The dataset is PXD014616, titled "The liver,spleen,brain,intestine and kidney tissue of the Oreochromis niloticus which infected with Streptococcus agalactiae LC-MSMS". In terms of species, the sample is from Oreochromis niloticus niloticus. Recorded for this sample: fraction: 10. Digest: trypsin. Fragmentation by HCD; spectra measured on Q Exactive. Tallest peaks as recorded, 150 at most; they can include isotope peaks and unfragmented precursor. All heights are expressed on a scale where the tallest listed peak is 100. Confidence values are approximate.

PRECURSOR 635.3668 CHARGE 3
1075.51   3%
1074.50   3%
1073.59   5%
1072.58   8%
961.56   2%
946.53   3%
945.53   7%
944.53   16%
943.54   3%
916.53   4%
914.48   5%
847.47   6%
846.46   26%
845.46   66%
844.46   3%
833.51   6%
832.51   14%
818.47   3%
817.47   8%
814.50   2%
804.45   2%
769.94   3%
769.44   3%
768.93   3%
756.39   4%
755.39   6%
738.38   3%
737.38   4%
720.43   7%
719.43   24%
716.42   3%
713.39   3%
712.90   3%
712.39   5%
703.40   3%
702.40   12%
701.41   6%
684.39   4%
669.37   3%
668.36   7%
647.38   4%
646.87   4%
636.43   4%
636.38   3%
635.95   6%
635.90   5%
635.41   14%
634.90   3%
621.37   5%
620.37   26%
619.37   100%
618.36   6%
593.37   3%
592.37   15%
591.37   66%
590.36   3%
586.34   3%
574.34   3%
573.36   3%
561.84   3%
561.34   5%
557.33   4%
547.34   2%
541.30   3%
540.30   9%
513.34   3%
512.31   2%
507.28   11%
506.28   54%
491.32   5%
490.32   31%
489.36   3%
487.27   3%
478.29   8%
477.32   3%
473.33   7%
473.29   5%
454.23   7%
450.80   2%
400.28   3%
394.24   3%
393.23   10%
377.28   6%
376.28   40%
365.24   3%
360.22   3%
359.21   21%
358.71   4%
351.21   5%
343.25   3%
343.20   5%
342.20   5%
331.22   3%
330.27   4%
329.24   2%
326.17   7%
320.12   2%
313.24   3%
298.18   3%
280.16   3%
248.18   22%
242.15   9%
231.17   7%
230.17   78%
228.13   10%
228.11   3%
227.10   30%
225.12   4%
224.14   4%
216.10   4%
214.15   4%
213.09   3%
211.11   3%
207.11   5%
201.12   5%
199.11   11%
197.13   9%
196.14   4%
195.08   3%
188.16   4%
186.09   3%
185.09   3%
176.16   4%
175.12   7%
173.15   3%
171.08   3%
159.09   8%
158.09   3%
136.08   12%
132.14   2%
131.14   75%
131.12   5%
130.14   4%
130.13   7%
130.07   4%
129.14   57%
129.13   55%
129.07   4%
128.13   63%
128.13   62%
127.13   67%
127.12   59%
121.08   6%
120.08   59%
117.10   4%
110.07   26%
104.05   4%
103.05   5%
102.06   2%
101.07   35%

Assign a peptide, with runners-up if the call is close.
(+229.16)-EFIPEVQLQTNK(+229.16)
Match confidence: 99%

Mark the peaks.
619.37 (b3); 230.17 (intact tag); 131.14 (reporter); 127.13 (reporter); 845.46 (b5); 591.37 (y3); 128.13 (reporter); 128.13 (reporter); 127.12 (reporter); 120.08 (F immonium); 129.14 (reporter); 129.13 (reporter); 506.28 (b2); 376.28 (y1); 101.07 (Q immonium); 490.32 (y2); 227.10 (int PE); 620.37 (b3 isotope); 846.46 (b5 isotope); 719.43 (y4); 359.21 (b1); 944.53 (b6); 592.37 (y3 isotope); 832.51 (y5); 702.40 (y4-NH3); 199.11 (int PE-CO); 507.28 (b2 isotope); 228.13 (int VQ); 242.15 (int QL); 478.29 (a2); 1072.58 (b7); 817.47 (a5); 231.17 (intact tag isotope); 454.23 (int PEVQ); 326.17 (int PEV); 945.53 (b6 isotope); 720.43 (y4 isotope); 130.13 (reporter); 701.41 (y4-H2O); 377.28 (y1 isotope); 121.08 (F immonium isotope); 847.47 (b5 2nd isotope); 833.51 (y5 isotope); 351.21 (y4-H2O^2); 491.32 (y2 isotope); 473.29 (y2-NH3); 1073.59 (b7 isotope); 343.20 (int LQT); 621.37 (b3 2nd isotope); 214.15 (int QL-CO); 916.53 (a6); 130.14 (reporter); 216.10 (int TN); 703.40 (y4-NH3 isotope); 818.47 (a5 isotope); 573.36 (y3-H2O); 716.42 (b4); 574.34 (y3-NH3); 946.53 (b6 2nd isotope); 593.37 (y3 2nd isotope); 331.22 (a1); 228.11 (int PE isotope); 360.22 (b1 isotope); 943.54 (y6-NH3); 814.50 (y5-H2O); 132.14 (reporter isotope); 102.06 (E immonium)

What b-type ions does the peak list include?
b1, b2, b3, b4, b5, b6 and b7.

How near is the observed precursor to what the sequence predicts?
The theoretical value, m/z 635.3680, yields a relative error of -1.8 ppm.

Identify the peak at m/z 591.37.
Peak m/z 591.37 -> y3: the last 3 residues (TNK), charge 1+.

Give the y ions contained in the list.
y1, y2, y3, y4 and y5.